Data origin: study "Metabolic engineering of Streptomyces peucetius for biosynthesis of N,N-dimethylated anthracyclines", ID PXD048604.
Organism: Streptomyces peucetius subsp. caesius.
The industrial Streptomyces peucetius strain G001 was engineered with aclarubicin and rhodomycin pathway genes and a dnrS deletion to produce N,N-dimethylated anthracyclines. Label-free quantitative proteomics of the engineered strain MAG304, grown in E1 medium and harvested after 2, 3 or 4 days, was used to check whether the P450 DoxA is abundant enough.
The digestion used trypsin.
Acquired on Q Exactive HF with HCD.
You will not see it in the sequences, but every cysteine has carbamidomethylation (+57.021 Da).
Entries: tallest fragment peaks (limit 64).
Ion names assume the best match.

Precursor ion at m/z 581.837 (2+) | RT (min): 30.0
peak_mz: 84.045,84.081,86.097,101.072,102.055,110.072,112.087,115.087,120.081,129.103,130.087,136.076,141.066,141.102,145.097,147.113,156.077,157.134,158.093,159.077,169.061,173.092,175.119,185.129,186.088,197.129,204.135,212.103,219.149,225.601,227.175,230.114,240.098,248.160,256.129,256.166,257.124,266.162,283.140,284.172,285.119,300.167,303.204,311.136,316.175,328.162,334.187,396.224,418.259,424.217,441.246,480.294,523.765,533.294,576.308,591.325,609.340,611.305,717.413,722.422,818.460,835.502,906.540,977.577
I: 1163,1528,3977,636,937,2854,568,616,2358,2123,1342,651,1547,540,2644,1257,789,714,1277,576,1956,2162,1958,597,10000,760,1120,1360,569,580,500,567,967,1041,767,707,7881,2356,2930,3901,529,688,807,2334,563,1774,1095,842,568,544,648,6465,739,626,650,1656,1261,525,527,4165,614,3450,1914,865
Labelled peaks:
y1 147.11
y2 284.17
y4 480.29
y5 609.34
y6 722.42
y7 835.50
y7 2+ 418.26
y8 906.54
y9 977.58
b2 186.09
b3 257.12
b4 328.16
b5 441.25
y1-H2O 129.10
y1-NH3 130.09
y2-H2O 266.16
y5-H2O 591.33
b2-NH3 169.06
b3-NH3 240.10
b4-NH3 311.14
b5-NH3 424.22
a2 158.09
a4 300.17
internal AL-CO 157.13
internal AL 185.13
internal PV 197.13
internal LL 227.18
internal AAL 256.17
internal PVH 334.19
immonium E-H2O 84.05
immonium K-NH3 84.08
immonium L/I 86.10
immonium E 102.06
immonium H 110.07
Leading candidate: ANAALLEPVHK
Probability: 0.90
Other contenders: none found
Formula: C52H87N15O15
Theoretical neutral mass: 1161.6506 Da
Intensity explained: 71%
Cleavages seen: 8 of 10
Protein: Aldo/keto reductase (OGH68_10775, A0ABY6I4U2)
Protein positions: 245-255
Species: Streptomyces peucetius
Order not fixed by the main ion series: A1-N2, P8-V9